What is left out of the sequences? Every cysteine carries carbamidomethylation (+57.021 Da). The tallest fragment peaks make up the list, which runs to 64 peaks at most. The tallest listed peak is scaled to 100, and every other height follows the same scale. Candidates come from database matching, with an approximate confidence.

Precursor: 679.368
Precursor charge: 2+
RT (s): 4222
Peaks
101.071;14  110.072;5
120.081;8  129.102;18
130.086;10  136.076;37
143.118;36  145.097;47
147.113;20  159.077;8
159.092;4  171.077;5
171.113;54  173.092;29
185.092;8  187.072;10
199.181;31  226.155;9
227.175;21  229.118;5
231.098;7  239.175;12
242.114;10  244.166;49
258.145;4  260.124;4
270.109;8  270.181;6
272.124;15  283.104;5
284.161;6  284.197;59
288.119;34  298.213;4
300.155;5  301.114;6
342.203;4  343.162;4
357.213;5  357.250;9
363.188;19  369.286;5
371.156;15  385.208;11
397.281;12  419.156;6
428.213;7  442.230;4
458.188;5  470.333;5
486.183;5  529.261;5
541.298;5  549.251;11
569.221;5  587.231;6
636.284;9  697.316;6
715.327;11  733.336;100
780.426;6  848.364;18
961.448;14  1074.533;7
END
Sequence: AVILIDPSGESEK
Confidence in the match: highly likely
Other contenders: none
Modified residues: none | Chemical formula: C59H100N14O22 | Monoisotopic mass: 1356.7137 Da | Backbone bonds with an ion: 9 of 12 | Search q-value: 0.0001 | Neutral mass: 1356.721 Da | Residues whose order the peaks leave open: A1-V2, G9-E10, S11-E12
Peak annotations:
  147.11 y1 +K
  363.19 y3 +SE
  549.25 y5 +GE
  636.28 y6 +S
  733.34 y7 +P
  848.36 y8 +D
  961.45 y9 +I
  1074.53 y10 +L
  171.11 b2 +AV
  284.20 b3 +I
  397.28 b4 +L
  129.10 y1-H2O
  130.09 y1-NH3
  258.15 y2-H2O
  715.33 y7-H2O
  529.26 y10-NH3^2+
  143.12 a2
  369.29 a4
  159.08 internal GE-CO
  185.09 internal PS
  187.07 internal GE
  199.18 internal IL-CO
  227.18 internal IL
  229.12 internal ID
  242.11 internal PSG
  342.20 internal LID
  371.16 internal PSGE
  458.19 internal PSGES
  587.23 internal PSGESE

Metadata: Origin (species): Staphylococcus aureus. Conditions of this sample: strain: SA191REV (sequence type 239); material: cells; medium: LB. The proteins underwent trypsin digestion. The measurements were made on Q Exactive HF.